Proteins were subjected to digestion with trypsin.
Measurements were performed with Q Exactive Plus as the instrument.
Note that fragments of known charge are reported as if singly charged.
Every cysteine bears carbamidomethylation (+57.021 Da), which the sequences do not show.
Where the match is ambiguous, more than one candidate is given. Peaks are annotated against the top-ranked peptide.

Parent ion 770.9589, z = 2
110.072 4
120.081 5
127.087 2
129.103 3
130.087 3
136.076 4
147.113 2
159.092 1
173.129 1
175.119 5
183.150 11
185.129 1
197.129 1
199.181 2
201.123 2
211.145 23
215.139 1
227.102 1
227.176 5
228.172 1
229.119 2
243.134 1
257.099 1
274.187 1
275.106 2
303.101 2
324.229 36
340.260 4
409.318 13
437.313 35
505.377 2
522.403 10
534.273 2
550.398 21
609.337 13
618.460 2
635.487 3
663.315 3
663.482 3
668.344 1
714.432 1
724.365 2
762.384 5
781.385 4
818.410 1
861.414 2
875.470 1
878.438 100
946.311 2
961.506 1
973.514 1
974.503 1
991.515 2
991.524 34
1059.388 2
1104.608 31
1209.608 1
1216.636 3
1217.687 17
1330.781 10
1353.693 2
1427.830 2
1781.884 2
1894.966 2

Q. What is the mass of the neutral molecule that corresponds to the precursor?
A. With 1.00728 as the proton mass, (m/z − 1.00728) × 2 = 1539.903 Da.

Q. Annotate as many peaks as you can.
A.
mz,ion
175.119,y1
609.337,y5
724.365,y6
781.385,y7
878.438,y8
991.524,y9
1104.608,y10
1217.687,y11
1330.781,y12
1427.830,y13
211.145,b2
324.229,b3
437.313,b4
550.398,b5
663.482,b6
861.414,y8-NH3
973.514,y9-H2O
974.503,y9-NH3
183.150,a2
409.318,a4
522.403,a5
635.487,a6
199.181,internal LL-CO
201.123,internal DI-CO
227.176,internal LL
229.119,internal DI
340.260,internal LLL
136.076,imm Y

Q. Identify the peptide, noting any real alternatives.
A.
- IPLLLLPGDIYASR | high

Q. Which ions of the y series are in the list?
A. y1, y5, y6, y7, y8, y9, y10, y11, y12 and y13.